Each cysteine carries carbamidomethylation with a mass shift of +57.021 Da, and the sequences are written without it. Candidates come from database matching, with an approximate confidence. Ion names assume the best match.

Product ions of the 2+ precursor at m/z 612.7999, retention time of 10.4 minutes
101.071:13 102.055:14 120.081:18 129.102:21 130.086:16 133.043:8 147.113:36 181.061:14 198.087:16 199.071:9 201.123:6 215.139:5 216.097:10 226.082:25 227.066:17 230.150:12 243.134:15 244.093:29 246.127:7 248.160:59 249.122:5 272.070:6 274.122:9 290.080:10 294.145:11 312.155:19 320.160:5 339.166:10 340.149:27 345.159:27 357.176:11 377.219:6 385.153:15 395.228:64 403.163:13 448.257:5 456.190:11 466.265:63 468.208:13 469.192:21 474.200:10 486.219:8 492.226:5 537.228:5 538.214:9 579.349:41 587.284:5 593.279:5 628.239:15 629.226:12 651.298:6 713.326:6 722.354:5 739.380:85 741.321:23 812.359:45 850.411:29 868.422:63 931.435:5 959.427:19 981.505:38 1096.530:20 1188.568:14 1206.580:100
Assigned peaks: 147.113: y1 +K, 248.160: y2 +T, 395.228: y3 +F, 466.265: y4 +A, 579.349: y5 +L, 739.380: y6 +C, 868.422: y7 +E, 981.505: y8 +L, 1096.530: y9 +D, 244.093: b2 +QD, 357.176: b3 +L, 486.219: b4 +E, 129.102: y1-18, 130.086: y1-17, 230.150: y2-18, 377.219: y3-18, 448.257: y4-18, 722.354: y6-17, 850.411: y7-18, 226.082: b2-18, 227.066: b2-17, 339.166: b3-18, 340.149: b3-17, 468.208: b4-18, 469.192: b4-17, 628.239: b5-18, 629.226: b5-17, 741.321: b6-18, 812.359: b7-18, 959.427: b8-18, 101.071: a1, 216.097: a2, 215.139: internal LE-28, 243.134: internal LE, 246.127: internal CL-28, 249.122: internal FT, 272.070: internal EC-18, 274.122: internal CL, 290.080: internal EC, 320.160: internal AFT, 345.159: internal CLA, 385.153: internal LEC-18, 403.163: internal LEC, 474.200: internal ECLA, 492.226: internal CLAF, 102.055: Imm-E, 120.081: Imm-F, 133.043: Imm-C(cam)
Possible sequences:
1) QDLECLAFTK: confident
Error: -0.3 ppm; Neutral mass: 1223.585 Da; Order not fixed by the main ion series: none

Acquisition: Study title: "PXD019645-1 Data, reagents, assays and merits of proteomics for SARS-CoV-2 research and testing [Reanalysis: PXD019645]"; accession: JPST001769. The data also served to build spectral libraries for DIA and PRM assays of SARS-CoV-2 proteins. Cell line proteomes, likely fractionated for deep coverage and in part stable isotope labelled; LC-MS/MS on Orbitrap Fusion Lumos; reprocessed with MaxQuant. The protease here was trypsin. Measured on Orbitrap Fusion Lumos.